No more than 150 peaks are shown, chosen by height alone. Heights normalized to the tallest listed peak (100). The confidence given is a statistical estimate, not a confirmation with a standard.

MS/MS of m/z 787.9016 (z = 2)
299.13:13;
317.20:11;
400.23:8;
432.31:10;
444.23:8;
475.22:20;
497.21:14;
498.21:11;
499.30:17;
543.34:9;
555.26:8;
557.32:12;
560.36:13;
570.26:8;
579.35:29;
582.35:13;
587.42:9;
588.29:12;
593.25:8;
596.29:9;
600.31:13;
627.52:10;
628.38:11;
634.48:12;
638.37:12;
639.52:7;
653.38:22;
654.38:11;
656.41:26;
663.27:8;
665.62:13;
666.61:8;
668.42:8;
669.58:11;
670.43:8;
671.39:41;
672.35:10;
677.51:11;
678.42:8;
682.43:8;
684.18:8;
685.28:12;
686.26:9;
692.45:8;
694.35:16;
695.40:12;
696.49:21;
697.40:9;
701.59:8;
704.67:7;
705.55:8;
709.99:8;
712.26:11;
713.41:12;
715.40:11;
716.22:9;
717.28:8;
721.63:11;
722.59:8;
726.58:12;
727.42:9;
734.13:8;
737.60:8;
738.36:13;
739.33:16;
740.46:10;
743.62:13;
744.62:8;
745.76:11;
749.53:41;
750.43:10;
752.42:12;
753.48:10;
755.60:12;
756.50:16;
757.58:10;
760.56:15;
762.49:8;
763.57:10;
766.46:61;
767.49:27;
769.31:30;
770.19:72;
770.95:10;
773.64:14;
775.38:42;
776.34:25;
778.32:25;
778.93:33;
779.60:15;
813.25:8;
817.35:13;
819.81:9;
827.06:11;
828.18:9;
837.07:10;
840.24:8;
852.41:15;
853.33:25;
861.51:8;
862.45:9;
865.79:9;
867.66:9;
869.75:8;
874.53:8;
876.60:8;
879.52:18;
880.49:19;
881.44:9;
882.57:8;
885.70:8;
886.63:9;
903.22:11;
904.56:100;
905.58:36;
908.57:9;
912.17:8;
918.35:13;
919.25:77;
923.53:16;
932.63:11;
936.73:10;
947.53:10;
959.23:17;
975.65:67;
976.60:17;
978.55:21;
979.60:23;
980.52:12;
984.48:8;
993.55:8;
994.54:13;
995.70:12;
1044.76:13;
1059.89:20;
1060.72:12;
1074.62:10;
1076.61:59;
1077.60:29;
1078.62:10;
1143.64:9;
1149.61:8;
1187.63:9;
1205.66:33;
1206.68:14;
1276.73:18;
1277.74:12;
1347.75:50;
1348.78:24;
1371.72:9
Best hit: VQAAETALPDFDLGK (0.99)
PTMs: none | Theoretical neutral mass: 1573.7988 Da | Precursor error: -6.4 ppm | Backbone bonds with an ion: 11 of 14 | Source protein: Uncharacterized protein (CHLRE_07g315400v5, A8I699) | Organism: Chlamydomonas reinhardtii | Measured neutral mass: 1573.789 Da | Order taken from the database: V1-Q2, L8-P9, G14-K15
Peak annotations:
- 317.20: y3
- 432.31: y4
- 579.35: y5
- 694.35: y6
- 904.56: y8
- 975.65: y9
- 1076.61: y10
- 1205.66: y11
- 1276.73: y12
- 1347.75: y13
- 299.13: b3
- 499.30: b5
- 600.31: b6
- 671.39: b7
- 1143.64: b11
- 1371.72: b13
- 1187.63: y11-H2O
- 582.35: b6-H2O
- 653.38: b7-H2O
- 766.46: b8-H2O
- 978.55: b10-H2O
- 778.93: p-H2O 2+
- 672.35: b7 isotope
- 767.49: b8-H2O isotope
- 905.58: y8 isotope
- 976.60: y9 isotope
- 1077.60: y10 isotope
- 1206.68: y11 isotope
- 1277.74: y12 isotope
- 1348.78: y13 isotope

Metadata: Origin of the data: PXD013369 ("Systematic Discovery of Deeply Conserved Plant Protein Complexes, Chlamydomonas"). The specimen is from Chlamydomonas reinhardtii. Conditions of this sample: run type: fraction series; strain: UTEX 2337 (cell wall-less); material: whole cells; extract: nuclear extract (CelLytic PN kit); method: size exclusion fractionation (BioSep-SEC-s4000), Orbitrap Fusion; fraction: 34. The protein sample was treated with trypsin for digestion. Fragment m/z values are accurate only to about 0.5.